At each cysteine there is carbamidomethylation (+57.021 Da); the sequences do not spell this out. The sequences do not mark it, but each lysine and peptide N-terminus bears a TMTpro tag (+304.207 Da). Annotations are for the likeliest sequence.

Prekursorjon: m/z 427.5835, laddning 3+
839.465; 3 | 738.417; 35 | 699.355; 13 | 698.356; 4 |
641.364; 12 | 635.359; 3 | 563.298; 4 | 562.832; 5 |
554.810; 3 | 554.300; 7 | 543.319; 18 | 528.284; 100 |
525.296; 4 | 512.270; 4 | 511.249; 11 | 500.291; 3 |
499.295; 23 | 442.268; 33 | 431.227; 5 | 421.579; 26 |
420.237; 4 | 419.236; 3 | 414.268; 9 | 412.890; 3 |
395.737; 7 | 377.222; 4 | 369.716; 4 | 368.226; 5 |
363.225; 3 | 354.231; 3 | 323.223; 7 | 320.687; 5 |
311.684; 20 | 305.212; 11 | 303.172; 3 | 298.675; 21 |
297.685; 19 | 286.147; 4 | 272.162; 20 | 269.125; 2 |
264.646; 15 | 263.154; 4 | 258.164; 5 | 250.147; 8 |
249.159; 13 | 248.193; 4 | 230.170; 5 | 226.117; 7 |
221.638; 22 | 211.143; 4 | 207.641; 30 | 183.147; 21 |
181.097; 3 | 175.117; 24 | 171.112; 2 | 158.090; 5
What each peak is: 175.117 y1 | 303.172 y2 | 431.227 y3 | 528.284 y4 | 264.646 y4 2+ | 641.364 y5 | 738.417 y6 | 369.716 y6 2+ | 839.465 y7 | 420.237 y7 2+ | 442.268 b1 | 221.638 b1 2+ | 543.319 b2 | 272.162 b2 2+ | 320.687 b3 2+ | 158.090 y1-NH3 | 286.147 y2-NH3 | 263.154 b2-H2O 2+ | 311.684 b3-H2O 2+ | 368.226 b4-H2O 2+ | 414.268 a1 | 421.579 prec-H2O 3+ | 183.147 PL-CO internal | 211.143 PL internal | 226.117 PQ internal | 305.212 intact tag
Possible identities:
1) HTPLPQQR (confidence 99%)
Precursor mass error: -2.7 ppm; Bonds covered: 7 of 7; Protein match: Telomere length regulation protein TEL2 homolog (TELO2, Q9Y4R8); Protein positions: 351-358; Stretches of unproven order: none

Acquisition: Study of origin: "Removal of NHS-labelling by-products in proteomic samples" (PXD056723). Species listed for the study: Homo sapiens and Bos taurus. Enzyme used for proteolysis: trypsin. The measurements used Orbitrap Ascend as the mass spectrometer and HCD for fragmentation.